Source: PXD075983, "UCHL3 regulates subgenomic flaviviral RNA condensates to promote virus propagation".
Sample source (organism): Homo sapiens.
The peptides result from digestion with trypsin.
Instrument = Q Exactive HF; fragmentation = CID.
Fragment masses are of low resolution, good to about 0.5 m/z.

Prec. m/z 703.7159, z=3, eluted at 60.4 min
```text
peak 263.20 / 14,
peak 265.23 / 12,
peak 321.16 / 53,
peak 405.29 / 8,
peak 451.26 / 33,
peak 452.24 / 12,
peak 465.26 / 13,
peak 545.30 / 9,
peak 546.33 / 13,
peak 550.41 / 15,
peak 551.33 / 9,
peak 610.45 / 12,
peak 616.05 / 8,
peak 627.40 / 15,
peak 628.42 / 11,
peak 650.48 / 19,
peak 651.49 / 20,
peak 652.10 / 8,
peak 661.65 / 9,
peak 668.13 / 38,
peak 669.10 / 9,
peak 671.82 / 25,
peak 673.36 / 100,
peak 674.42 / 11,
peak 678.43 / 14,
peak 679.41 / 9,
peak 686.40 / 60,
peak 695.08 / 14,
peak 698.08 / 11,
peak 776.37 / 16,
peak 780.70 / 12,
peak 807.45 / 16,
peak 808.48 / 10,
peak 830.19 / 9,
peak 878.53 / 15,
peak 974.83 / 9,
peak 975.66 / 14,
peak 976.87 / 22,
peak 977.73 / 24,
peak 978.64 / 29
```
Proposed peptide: GEDK(+304.21)DEGPVAEQVK(+304.21)
Confidence in the match: high
Modifications: a TMTpro tag on K4 and a TMTpro tag on K14
Formula: C78[13C]14H151N19[15N]4O32
Monoisotopic mass: 2108.1247 Da
Protein: Ataxin-2-like protein (ATXN2L, Q8WWM7)
Residues: 642-655
Species: Homo sapiens
Observed mass: 2108.126 Da
Order not fixed by the main ion series: G1-P8
Fragment ions:
y1: 451.26
y1 iso1: 452.24
y2: 550.41
b10++: 652.10
y3: 678.43
b12++: 780.70
y4: 807.45
y4 iso1: 808.48
b13++: 830.19
y5: 878.53
y6: 977.73